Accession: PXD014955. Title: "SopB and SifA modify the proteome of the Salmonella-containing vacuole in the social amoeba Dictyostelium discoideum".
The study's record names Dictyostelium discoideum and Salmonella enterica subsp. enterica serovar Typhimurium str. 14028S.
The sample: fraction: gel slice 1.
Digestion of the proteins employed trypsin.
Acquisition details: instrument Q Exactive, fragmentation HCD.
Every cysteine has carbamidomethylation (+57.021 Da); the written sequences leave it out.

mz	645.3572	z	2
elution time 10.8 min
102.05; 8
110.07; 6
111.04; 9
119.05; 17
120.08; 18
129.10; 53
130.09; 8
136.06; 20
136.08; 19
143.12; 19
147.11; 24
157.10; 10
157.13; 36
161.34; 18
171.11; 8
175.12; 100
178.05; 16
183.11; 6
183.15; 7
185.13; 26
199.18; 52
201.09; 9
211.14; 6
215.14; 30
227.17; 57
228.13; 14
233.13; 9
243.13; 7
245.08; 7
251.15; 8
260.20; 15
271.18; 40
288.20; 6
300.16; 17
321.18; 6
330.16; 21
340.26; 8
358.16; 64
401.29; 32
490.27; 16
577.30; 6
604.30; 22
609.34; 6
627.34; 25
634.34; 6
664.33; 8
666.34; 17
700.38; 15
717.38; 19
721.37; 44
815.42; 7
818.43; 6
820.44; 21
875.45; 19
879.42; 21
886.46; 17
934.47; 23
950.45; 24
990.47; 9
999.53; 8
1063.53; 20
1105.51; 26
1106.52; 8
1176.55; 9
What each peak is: [(227.17, "b2"), (129.10, "y1-H2O"), (199.18, "a2"), (950.45, "y9"), (147.11, "y1"), (879.42, "y8"), (1063.53, "y10"), (886.46, "y9-CH4SO"), (490.27, "y4"), (130.09, "y1-NH3"), (340.26, "b3"), (664.33, "y6"), (815.42, "y8-CH4SO"), (577.30, "y5")]
Hits: {"LLIANTSSPM(+15.99)VK": "99%"}
Elemental formula: C56H100N14O18S
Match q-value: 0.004
Neutral mass: 1288.700 Da
Residues whose order the peaks leave open: N5-T6, P9-V11